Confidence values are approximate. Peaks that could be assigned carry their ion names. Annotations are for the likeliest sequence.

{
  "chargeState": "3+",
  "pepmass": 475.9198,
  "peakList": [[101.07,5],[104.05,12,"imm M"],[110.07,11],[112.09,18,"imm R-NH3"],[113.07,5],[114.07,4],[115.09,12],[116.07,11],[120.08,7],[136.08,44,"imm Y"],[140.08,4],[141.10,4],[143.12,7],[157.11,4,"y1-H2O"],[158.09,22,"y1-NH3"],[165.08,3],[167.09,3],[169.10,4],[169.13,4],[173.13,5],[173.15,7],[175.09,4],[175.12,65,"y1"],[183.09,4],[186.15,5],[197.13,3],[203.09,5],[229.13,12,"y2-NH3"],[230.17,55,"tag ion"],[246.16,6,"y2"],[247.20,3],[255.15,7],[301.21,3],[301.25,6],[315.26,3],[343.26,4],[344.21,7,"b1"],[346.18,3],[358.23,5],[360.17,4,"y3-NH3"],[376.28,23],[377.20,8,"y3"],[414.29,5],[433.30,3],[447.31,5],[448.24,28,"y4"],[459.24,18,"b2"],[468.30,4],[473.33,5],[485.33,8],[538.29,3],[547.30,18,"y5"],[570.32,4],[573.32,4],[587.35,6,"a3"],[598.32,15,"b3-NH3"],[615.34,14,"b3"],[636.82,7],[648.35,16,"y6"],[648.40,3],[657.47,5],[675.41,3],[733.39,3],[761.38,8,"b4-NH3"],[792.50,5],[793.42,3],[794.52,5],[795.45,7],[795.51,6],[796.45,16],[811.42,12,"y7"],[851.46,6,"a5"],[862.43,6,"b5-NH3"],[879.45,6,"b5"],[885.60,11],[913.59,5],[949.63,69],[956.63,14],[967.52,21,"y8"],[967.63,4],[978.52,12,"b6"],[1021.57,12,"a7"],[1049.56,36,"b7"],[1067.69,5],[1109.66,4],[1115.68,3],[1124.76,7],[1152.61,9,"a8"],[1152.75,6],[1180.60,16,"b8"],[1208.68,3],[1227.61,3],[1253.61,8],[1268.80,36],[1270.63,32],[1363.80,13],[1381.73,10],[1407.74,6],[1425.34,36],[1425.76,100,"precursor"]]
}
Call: (+229.16)-NDRYTVAMAR [99%]
Modifications: a TMT 6/10/11-plex tag on the N-terminus | Elemental formula: C57[13C]4H101N18[15N]O18S | Theoretical neutral mass: 1424.7397 Da | Share of listed intensity explained: 53% | Cleavages seen: 9 of 9 | Protein match: Peptidyl-prolyl cis-trans isomerase (ppiB, Q0KCB2) | Organism: Cupriavidus necator

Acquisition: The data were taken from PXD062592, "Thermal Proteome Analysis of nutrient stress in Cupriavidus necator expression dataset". The biological source of the sample is Cupriavidus necator H16. Conditions of this sample: strain: H16; material: cells. The enzyme used for digestion was trypsin. The mass spectrometer used for acquisition was Q Exactive. Charge deconvolution was applied to those fragments whose charge was readable.